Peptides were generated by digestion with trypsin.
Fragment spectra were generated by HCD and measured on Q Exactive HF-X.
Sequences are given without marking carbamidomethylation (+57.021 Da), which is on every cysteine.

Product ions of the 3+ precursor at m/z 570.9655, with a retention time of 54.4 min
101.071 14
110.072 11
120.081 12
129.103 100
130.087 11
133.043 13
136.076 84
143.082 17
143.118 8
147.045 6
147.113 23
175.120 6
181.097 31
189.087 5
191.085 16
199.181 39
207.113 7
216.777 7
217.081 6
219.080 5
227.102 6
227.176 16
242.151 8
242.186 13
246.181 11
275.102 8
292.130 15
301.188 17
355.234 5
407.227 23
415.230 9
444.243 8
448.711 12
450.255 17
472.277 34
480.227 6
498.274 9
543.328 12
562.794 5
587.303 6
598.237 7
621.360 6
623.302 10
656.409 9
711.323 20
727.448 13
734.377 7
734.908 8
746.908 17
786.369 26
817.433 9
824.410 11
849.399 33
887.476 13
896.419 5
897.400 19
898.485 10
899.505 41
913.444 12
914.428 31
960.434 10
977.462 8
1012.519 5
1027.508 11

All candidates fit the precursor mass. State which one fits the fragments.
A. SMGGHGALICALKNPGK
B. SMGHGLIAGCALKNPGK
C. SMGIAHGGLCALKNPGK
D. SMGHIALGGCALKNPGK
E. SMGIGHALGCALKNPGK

A, peptide SMGGHGALICALKNPGK.

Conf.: 0.99
Assigned peaks: 147.113 -> y1, 301.188 -> y3, 415.230 -> y4, 543.328 -> y5, 656.409 -> y6, 727.448 -> y7, 887.476 -> y8, 444.243 -> y8++, 621.360 -> y12++, 746.908 -> y15++, 498.274 -> y15+++, 219.080 -> b2, 598.237 -> b7, 711.323 -> b8, 824.410 -> b9, 129.103 -> y1-H2O, 130.087 -> y1-NH3, 191.085 -> a2, 242.151 -> internal GAL, 355.234 -> internal GALI, 110.072 -> Imm-H, 133.043 -> Imm-C(cam)